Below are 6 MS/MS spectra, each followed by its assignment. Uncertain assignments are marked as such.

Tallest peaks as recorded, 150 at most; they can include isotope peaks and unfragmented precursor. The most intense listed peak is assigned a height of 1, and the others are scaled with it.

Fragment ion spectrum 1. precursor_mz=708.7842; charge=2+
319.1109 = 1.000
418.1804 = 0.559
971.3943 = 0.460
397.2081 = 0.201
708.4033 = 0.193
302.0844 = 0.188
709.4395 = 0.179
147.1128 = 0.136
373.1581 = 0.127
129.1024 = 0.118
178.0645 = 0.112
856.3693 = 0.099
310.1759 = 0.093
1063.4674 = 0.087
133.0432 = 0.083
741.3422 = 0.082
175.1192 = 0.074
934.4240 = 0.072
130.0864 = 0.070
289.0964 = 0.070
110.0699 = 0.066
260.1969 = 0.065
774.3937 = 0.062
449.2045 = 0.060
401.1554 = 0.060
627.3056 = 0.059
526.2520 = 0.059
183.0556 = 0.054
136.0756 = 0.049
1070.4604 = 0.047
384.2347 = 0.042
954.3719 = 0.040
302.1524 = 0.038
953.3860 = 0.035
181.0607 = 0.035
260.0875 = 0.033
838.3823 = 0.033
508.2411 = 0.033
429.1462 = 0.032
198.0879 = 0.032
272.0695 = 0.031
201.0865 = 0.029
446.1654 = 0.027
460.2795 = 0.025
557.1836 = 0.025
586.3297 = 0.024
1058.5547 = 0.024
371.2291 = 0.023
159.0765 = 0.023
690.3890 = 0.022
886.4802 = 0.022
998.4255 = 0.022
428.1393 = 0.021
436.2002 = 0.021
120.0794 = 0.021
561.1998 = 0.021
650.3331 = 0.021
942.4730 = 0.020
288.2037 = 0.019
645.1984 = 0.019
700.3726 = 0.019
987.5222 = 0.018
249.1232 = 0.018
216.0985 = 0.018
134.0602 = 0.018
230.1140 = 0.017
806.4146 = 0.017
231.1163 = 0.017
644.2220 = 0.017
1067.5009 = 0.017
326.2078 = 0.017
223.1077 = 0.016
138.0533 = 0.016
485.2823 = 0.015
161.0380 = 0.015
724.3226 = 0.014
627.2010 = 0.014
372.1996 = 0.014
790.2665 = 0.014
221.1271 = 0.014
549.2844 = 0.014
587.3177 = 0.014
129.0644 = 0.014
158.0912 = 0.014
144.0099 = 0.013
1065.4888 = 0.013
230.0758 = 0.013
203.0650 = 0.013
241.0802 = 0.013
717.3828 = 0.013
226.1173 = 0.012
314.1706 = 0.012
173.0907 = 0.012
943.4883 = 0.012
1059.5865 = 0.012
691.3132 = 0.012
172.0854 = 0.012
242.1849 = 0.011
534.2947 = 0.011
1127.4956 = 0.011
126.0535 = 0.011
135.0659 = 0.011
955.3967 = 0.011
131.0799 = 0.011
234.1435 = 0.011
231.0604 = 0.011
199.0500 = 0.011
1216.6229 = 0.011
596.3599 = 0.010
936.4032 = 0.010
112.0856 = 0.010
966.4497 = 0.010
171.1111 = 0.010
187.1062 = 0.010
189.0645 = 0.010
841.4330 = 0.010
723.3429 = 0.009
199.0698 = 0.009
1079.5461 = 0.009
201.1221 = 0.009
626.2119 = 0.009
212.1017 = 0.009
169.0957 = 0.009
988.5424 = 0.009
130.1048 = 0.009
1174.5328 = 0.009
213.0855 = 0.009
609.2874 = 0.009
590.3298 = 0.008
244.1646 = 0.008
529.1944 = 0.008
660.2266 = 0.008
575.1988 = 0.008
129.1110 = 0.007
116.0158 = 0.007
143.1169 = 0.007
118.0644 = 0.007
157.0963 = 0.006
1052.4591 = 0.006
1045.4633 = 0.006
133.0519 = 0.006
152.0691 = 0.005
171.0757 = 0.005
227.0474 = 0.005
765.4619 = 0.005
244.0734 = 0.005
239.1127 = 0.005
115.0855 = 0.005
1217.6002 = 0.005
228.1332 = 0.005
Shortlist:
- C[Carbamidomethyl]QEC[Carbamidomethyl]GMTLNM[Oxidation]R at M+1	60%
Explained peaks:
133.0432 a1
158.0912 y1-17
175.1192 y1
272.0695 b2-17
289.0964 b2
372.1996 y3-64
436.2002 y3
485.2823 y4-64
549.2844 y4
586.3297 y5-64
650.3331 y5
774.3937 y7-64
838.3823 y7
934.4240 y8-64
998.4255 y8
1063.4674 y9-64

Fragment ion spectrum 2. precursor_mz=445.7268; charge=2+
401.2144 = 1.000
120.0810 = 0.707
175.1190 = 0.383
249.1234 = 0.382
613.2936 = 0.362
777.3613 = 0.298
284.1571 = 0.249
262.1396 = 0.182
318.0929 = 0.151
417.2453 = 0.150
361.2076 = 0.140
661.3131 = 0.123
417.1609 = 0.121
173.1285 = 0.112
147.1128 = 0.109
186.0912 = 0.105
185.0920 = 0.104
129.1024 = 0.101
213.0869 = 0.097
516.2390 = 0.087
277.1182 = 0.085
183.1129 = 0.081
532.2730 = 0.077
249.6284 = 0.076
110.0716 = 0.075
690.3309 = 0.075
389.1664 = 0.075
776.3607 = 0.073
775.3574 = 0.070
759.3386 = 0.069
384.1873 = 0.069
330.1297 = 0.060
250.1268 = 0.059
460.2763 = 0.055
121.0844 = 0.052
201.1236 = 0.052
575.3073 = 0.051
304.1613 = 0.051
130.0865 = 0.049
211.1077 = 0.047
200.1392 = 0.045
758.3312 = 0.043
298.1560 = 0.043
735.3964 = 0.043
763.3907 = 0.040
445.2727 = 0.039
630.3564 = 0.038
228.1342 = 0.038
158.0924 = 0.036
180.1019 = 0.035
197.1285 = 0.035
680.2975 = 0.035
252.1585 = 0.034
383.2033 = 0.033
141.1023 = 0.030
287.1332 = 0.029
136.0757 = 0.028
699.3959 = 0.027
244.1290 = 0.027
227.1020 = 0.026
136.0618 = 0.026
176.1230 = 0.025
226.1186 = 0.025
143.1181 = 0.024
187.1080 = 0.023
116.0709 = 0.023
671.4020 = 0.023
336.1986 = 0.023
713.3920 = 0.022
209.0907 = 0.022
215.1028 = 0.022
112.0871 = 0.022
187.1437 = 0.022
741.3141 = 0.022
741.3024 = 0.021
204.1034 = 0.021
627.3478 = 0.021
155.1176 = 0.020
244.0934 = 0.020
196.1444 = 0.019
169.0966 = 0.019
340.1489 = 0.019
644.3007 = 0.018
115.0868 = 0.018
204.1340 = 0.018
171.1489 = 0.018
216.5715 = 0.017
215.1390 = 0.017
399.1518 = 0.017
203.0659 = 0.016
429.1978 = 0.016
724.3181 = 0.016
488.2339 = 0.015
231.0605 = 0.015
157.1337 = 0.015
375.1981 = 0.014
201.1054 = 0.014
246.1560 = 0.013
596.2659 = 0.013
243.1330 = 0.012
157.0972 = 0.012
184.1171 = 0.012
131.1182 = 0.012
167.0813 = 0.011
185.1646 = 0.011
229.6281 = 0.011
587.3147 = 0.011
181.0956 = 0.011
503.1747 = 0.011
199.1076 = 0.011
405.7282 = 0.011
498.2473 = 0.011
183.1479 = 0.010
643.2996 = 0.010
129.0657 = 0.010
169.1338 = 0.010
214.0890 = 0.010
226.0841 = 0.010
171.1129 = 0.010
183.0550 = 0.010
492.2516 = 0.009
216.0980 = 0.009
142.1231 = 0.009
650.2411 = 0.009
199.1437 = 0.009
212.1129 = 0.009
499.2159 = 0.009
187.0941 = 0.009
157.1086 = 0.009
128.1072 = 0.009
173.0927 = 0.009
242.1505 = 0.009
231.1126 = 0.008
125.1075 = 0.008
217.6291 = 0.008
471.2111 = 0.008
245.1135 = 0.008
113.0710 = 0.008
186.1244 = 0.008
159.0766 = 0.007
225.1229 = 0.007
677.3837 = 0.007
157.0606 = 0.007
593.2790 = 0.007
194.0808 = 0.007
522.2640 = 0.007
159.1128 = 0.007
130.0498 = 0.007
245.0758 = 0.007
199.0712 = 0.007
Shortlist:
- ISDDVVDK	99%
Explained peaks:
129.1024 y1-18
130.0865 y1-17
147.1128 y1
173.1285 a2
183.1129 b2-18
184.1171 b2-18+i
201.1236 b2
244.1290 y2-18
245.1135 y2-17
262.1396 y2
361.2076 y3
460.2763 y4
575.3073 y5
690.3309 y6
777.3613 y7

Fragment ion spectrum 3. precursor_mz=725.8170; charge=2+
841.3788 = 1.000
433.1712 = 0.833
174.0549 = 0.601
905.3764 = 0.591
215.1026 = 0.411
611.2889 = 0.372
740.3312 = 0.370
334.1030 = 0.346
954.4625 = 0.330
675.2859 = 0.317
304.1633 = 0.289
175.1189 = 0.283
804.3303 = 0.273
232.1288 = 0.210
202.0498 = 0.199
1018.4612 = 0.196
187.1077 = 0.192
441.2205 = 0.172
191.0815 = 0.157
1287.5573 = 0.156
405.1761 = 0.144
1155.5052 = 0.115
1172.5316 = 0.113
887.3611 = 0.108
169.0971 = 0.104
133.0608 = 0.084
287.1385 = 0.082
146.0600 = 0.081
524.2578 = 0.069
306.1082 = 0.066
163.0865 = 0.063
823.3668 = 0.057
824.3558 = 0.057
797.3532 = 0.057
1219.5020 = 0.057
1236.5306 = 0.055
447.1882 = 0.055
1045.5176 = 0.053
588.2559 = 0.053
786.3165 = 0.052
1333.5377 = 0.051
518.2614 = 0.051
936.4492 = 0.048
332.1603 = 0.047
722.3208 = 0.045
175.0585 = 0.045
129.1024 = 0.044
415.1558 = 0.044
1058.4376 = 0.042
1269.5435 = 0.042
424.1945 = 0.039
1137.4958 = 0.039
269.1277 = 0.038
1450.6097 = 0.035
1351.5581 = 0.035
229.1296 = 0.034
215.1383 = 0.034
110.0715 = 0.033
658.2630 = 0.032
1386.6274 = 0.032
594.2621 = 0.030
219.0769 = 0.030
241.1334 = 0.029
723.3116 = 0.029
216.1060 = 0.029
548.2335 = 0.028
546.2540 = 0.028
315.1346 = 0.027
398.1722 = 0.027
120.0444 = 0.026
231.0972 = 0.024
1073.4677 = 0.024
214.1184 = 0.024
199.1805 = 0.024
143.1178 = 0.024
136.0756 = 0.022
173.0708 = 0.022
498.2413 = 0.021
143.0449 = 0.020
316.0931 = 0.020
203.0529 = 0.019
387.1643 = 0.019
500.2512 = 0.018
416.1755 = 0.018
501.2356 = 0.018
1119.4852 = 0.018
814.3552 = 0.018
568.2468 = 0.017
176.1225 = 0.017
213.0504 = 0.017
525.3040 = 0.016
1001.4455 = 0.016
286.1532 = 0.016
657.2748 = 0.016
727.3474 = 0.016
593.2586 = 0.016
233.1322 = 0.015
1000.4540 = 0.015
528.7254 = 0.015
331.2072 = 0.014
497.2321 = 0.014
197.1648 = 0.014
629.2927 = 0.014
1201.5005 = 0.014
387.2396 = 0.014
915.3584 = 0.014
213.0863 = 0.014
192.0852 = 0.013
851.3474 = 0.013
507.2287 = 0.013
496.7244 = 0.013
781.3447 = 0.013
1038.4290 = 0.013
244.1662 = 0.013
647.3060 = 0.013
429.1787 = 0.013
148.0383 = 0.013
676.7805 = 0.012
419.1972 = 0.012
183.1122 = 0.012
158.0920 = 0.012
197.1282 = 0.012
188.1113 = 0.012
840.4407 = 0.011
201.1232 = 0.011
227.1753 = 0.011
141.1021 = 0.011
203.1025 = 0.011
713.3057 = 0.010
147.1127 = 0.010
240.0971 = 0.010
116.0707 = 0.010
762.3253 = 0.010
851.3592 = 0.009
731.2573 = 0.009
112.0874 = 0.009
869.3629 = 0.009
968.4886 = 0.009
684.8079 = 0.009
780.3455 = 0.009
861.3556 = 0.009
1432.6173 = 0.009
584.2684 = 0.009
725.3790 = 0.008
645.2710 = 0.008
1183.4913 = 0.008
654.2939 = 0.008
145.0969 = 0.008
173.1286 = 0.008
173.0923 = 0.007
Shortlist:
- VDW[Dioxidation]LTESM[Oxidation]HER	90%
Explained peaks:
110.0715 H immonium
112.0874 R-17 immonium
158.0920 y1-17
175.1189 y1
176.1225 y1+i
187.1077 a2
188.1113 a2+i
197.1282 int. LT-18
203.1025 int. TE-28
213.0863 int. TE-18
215.1026 b2
215.1383 int. LT
216.1060 b2+i
231.0972 int. TE
286.1532 y2-18
287.1385 y2-17
304.1633 y2
306.1082 int. DW[Dioxidation]-28
332.1603 int. W[Dioxidation]L
334.1030 int. DW[Dioxidation]
405.1761 a3
424.1945 y3-17
433.1712 b3
441.2205 y3
447.1882 int. DW[Dioxidation]L
518.2614 a4
524.2578 y4-64
546.2540 b4
548.2335 int. DW[Dioxidation]LT
588.2559 y4
611.2889 y5-64
629.2927 b5-18
647.3060 b5
657.2748 y5-18
658.2630 y5-17
675.2859 y5
740.3312 y6-64
786.3165 y6-18
804.3303 y6
841.3788 y7-64
887.3611 y7-18
905.3764 y7
954.4625 y8-64
1000.4540 y8-18
1018.4612 y8
1172.5316 y9-64
1219.5020 y9-17
1236.5306 y9
1287.5573 y10-64
1333.5377 y10-18
1351.5581 y10

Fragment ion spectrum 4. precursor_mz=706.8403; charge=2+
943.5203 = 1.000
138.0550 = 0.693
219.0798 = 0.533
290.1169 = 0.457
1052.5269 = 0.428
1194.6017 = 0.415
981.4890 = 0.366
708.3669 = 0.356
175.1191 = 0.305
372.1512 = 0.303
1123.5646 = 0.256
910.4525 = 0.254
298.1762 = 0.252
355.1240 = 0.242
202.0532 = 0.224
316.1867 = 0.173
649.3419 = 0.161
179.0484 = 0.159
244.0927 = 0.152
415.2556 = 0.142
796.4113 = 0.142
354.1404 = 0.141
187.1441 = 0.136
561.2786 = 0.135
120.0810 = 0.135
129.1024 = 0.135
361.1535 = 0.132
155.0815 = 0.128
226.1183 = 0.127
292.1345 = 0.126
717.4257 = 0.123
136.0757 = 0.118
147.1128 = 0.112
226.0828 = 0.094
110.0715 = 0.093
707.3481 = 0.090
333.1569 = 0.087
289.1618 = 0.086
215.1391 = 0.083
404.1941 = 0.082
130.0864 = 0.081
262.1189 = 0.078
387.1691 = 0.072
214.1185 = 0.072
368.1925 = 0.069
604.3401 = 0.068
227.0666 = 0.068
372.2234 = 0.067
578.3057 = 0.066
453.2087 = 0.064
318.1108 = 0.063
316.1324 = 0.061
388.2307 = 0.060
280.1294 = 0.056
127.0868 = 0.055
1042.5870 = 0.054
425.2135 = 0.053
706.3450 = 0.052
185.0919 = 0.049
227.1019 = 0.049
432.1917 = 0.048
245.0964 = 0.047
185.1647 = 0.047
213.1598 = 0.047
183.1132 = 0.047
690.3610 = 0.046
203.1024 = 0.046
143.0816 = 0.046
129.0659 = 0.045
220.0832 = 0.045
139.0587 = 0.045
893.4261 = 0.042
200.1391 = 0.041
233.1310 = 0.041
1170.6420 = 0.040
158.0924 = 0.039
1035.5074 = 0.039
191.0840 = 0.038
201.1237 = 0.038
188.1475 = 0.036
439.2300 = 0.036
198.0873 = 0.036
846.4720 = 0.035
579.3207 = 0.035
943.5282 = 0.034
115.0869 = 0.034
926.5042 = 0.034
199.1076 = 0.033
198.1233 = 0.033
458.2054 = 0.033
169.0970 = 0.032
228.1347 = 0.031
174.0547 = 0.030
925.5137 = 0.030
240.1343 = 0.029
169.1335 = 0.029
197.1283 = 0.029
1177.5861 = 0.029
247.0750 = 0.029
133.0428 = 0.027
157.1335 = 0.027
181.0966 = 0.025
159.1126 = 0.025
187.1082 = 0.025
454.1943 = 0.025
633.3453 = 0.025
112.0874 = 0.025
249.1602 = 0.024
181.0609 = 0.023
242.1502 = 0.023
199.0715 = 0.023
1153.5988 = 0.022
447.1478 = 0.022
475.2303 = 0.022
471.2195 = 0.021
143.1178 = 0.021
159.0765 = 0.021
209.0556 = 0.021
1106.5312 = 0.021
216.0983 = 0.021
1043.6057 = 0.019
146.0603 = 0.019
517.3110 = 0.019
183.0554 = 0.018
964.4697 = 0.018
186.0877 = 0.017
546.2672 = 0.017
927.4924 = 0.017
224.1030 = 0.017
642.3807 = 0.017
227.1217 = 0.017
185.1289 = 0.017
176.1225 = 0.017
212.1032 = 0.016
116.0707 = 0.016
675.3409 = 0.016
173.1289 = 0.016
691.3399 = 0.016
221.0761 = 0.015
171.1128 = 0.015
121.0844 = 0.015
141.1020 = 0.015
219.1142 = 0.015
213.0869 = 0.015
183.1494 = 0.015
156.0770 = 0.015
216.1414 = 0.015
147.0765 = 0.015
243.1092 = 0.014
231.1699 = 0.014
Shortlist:
- AM[Oxidation]AAAANFAW[Trp->Kynurenin]VNR	90%
Explained peaks:
112.0874 R-17 immonium
120.0810 F immonium
121.0844 F immonium+i
155.0815 b2-64
158.0924 y1-17
175.1191 y1
176.1225 y1+i
191.0840 a2
214.1185 int. AAA
219.0798 b2
220.0832 b2+i
226.1183 b3-64
227.1217 b3-64+i
262.1189 a3
289.1618 y2
290.1169 b3
333.1569 a4
361.1535 b4
368.1925 b5-64
388.2307 y3
404.1941 a5
432.1917 b5
439.2300 b6-64
475.2303 int. AW[Trp->Kynurenin]VN
561.2786 y4-17
578.3057 y4
649.3419 y5
796.4113 y6
893.4261 y7-17
910.4525 y7
964.4697 y8-17
981.4890 y8
1035.5074 y9-17
1052.5269 y9
1106.5312 y10-17
1123.5646 y10
1194.6017 y11

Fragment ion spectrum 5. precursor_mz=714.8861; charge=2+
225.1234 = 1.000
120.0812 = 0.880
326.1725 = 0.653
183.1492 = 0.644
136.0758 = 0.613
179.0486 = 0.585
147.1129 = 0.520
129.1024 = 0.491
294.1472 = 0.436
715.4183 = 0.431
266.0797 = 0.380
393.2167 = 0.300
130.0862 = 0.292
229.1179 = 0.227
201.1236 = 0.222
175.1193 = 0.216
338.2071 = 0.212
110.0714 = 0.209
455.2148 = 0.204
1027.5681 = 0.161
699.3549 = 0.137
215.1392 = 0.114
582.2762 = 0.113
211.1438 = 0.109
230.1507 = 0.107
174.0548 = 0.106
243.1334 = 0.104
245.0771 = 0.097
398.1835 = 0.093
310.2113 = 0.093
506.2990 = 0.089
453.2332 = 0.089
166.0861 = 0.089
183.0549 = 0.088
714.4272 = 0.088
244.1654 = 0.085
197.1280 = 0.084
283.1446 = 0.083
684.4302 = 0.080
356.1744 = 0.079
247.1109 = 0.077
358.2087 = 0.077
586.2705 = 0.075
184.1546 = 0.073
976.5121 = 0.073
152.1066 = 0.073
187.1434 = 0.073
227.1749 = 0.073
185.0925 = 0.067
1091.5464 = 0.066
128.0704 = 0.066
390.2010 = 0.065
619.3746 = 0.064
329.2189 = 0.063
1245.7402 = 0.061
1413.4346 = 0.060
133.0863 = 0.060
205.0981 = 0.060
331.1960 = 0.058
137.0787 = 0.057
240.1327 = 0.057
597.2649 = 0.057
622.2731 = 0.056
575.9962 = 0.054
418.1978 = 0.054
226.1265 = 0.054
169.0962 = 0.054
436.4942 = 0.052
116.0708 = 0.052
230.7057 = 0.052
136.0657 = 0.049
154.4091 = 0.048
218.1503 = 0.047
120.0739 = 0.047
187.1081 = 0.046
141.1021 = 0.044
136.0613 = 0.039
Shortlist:
- [Formyl]-VPIDEVELLVM[Oxidation]K	90%
Explained peaks:
128.0704 b1
129.1024 y1-18
130.0862 y1-17
147.1129 y1
197.1280 a2
225.1234 b2
226.1265 b2+i
230.1507 y2-64
294.1472 y2
310.2113 a3
326.1725 int. PID
329.2189 y3-64
338.2071 b3
393.2167 y3
453.2332 b4
455.2148 int. PIDE
506.2990 y4
582.2762 b5
684.4302 y6-64
1027.5681 y9-64

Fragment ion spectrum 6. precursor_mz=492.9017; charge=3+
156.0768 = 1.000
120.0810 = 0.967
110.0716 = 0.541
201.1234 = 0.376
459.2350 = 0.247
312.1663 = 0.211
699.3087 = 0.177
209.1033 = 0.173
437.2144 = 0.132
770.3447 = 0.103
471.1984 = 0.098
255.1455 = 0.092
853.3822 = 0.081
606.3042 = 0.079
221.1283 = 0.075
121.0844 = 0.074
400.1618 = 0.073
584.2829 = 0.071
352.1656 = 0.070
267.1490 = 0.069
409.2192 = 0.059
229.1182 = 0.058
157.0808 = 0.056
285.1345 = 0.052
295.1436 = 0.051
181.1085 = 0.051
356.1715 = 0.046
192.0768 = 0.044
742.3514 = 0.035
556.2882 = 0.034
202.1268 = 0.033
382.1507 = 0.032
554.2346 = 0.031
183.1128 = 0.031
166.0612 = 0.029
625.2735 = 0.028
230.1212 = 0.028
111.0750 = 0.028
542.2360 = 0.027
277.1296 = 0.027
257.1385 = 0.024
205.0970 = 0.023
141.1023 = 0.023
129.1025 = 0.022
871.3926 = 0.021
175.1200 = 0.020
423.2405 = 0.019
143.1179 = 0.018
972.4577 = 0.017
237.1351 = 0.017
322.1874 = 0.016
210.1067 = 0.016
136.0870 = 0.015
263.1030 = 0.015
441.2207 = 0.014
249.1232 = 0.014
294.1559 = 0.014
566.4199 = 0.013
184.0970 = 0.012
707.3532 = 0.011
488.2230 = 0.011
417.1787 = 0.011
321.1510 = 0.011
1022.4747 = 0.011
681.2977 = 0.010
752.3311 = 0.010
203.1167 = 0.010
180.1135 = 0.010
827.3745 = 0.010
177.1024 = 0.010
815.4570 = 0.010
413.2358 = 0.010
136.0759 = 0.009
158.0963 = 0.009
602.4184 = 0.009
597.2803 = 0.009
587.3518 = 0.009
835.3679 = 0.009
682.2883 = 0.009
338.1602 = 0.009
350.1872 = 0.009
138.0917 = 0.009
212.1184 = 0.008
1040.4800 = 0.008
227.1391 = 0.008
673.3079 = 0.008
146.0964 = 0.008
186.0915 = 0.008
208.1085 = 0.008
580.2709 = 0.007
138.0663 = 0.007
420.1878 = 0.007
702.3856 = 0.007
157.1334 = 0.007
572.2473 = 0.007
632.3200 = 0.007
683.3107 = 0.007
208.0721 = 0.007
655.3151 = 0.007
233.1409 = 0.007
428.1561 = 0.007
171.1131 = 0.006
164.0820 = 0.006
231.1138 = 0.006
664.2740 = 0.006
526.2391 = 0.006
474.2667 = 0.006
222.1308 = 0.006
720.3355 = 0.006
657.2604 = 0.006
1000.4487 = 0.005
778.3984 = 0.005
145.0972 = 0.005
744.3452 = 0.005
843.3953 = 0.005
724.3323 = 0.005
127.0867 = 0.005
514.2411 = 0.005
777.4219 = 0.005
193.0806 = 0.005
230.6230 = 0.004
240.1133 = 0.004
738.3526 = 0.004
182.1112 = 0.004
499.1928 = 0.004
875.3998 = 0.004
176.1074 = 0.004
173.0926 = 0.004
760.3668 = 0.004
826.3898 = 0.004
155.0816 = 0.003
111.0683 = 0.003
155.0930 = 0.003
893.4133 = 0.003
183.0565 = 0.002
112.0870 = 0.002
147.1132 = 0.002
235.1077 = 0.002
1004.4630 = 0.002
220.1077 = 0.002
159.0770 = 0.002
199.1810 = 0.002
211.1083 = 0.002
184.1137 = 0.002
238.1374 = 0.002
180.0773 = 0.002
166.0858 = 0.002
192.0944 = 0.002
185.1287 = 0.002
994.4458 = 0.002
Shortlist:
- DLAHFDATFFGVH	99%
Explained peaks:
110.0716 H immonium
111.0750 H immonium+i
120.0810 F immonium
121.0844 F immonium+i
138.0663 y1-18
145.0972 int. AT-28
155.0816 int. AT-18
156.0768 y1
157.0808 y1+i
157.1334 int. LA-28
173.0926 int. AT
177.1024 int. FG-28
181.1085 int. AH-28
182.1112 int. AH-28+i
185.1287 int. LA
201.1234 a2
202.1268 a2+i
205.0970 int. FG
209.1033 int. AH
210.1067 int. AH+i
211.1083 int. AH+2i
221.1283 int. TF-28
222.1308 int. TF-28+i
229.1182 b2
231.1138 int. TF-18
235.1077 int. FD-28
237.1351 y2-18
238.1374 y2-18+i
249.1232 int. TF
255.1455 y2
257.1385 int. HF-28
263.1030 int. FD
267.1490 int. FF-28
285.1345 int. HF
294.1559 y3-18
295.1436 int. FF
312.1663 y3
322.1874 int. LAH
352.1656 int. FFG
356.1715 int. AHF
400.1618 int. HFD
409.2192 a4
437.2144 b4
459.2350 y4
471.1984 int. AHFD
556.2882 a5
580.2709 y10-18^2
584.2829 b5
606.3042 y5
681.2977 b6-18
699.3087 b6
707.3532 y6
742.3514 a7
752.3311 b7-18
770.3447 b7
843.3953 a8
853.3822 b8-18
871.3926 b8
875.3998 y8-18
893.4133 y8
1000.4487 b9-18
1022.4747 y9-18
1040.4800 y9

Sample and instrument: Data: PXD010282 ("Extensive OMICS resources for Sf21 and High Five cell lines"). Species in the dataset: Spodoptera frugiperda and Trichoplusia ni. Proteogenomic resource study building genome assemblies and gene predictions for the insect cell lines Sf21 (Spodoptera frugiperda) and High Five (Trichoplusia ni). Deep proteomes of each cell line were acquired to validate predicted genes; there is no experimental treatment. The proteins had been digested by trypsin. Fragment m/z values are singly charged equivalents where a charge could be assigned, and as recorded otherwise.